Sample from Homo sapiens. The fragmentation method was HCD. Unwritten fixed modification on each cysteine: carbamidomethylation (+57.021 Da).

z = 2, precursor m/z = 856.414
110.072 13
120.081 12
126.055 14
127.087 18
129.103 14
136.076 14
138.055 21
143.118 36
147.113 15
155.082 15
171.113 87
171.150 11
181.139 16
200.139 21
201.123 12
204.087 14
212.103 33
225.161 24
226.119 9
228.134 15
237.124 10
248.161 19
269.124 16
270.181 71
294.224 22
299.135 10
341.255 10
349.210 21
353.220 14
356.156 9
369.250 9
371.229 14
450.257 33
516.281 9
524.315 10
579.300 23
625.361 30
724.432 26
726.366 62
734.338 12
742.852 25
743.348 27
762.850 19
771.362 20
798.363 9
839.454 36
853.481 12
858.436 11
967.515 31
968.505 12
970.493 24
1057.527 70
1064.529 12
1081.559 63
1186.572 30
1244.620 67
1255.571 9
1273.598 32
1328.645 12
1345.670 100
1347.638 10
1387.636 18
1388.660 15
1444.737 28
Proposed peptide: VAGPNSESMIFETTTK (confidence 0.99)
PTMs: none
Calculated mass: 1710.8135 Da
Explained intensity: 51%
Protein: Nuclear pore complex protein Nup133 (NUP133, Q8WUM0)
Position in protein: 494-509
Organism: Homo sapiens
Fragment assignments: y1 at 147.113; y2 at 248.161; y3 at 349.210; y4 at 450.257; y5 at 579.300; y6 at 726.366; y7 at 839.454; y8 at 970.493; y9 at 1057.527; y10 at 1186.572; y11 at 1273.598; y12 at 1387.636; y13^2+ at 742.852; y14^2+ at 771.362; b2 at 171.113; b3 at 228.134; y1-18 at 129.103; y13-17^2+ at 734.338; y14-17^2+ at 762.850; y15-17^2+ at 798.363; a2 at 143.118; a3 at 200.139; GP-28 internal at 127.087; GP internal at 155.082; PN internal at 212.103; AGP internal at 226.119; GPN internal at 269.124; PNS internal at 299.135; GPNS internal at 356.156; Imm-F at 120.081; y13^2+ iso1 at 743.348